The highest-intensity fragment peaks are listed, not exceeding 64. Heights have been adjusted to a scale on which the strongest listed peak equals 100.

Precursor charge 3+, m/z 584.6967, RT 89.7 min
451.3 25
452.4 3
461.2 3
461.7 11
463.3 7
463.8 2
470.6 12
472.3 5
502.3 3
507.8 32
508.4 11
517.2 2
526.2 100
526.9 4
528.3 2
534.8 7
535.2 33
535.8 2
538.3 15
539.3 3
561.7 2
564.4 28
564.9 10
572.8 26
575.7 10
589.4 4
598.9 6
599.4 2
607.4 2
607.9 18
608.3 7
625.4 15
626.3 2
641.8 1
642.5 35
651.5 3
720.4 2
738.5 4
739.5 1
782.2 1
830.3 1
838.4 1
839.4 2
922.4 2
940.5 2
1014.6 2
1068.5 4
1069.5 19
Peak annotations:
y1: 451.3
y1 M+1: 452.4
y6 2+: 461.7
b6-H2O 2+: 463.3
b6 2+: 472.3
b7 2+: 507.8
y2: 538.3
y2 M+1: 539.3
b8 2+: 564.4
b9-H2O 2+: 598.9
y3-H2O: 607.4
b9 2+: 607.9
y3: 625.4
y3 M+1: 626.3
b10-H2O 2+: 642.5
b10 2+: 651.5
y4: 738.5
y4 M+1: 739.5
b7: 1014.6
Interpretation: [TMTpro]-LDPVTLALSSK[TMTpro] [probable]
Mods: a TMTpro tag on the N-terminus and a TMTpro tag on K11
Monoisotopic mass: 1751.0690 Da
Mass error: -0.4 ppm
Explained intensity: 44%
Protein match: Htaa domain-containing protein (KY5_2268c, A0A291Q6Z4)
Measured neutral mass: 1751.068 Da

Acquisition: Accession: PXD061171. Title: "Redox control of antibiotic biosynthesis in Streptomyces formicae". Organism: Streptomyces formicae. The sample: material: whole-cell biomass; medium: SFM agar; time: 5 days growth. Digested with trypsin. Acquisition details: instrument Orbitrap Eclipse, fragmentation CID. Expect fragment mass errors of up to 0.5 m/z.